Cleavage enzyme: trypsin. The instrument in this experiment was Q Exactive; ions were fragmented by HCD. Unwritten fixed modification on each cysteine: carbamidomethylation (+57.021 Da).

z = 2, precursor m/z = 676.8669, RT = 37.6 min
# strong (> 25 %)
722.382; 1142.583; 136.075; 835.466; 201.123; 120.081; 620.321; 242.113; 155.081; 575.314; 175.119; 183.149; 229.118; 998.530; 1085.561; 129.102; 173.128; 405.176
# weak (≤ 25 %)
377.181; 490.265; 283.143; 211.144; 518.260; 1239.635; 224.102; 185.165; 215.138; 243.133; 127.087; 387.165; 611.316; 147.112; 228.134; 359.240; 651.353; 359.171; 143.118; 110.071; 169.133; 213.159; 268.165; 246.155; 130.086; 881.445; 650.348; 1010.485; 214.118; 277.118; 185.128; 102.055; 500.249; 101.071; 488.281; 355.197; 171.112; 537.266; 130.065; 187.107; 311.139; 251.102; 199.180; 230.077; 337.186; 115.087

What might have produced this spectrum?
LPGSYLFSEIAR [99%]

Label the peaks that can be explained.
102.055	imm. E
120.081	imm. F
127.087	int. PG-CO
136.075	imm. Y
155.081	int. PG
175.119	y1+
183.149	a2+
185.128	int. IA
211.144	b2+
215.138	int. EI-CO
224.102	int. PGS-H2O
242.113	int. PGS
243.133	int. EI
246.155	y2+
251.102	int. SY
268.165	b3+
337.186	b4-H2O+
355.197	b4+
359.240	y3+
405.176	int. PGSY
488.281	y4+
490.265	a5+
500.249	b5-H2O+
518.260	b5+
575.314	y5+
611.316	y11-H2O++
620.321	y11++
722.382	y6+
835.466	y7+
998.530	y8+
1085.561	y9+
1142.583	y10+
1239.635	y11+

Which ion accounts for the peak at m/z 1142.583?
mz=1142.583; ion=y10+; description=the last 10 residues (GSYLFSEIAR), charge 1+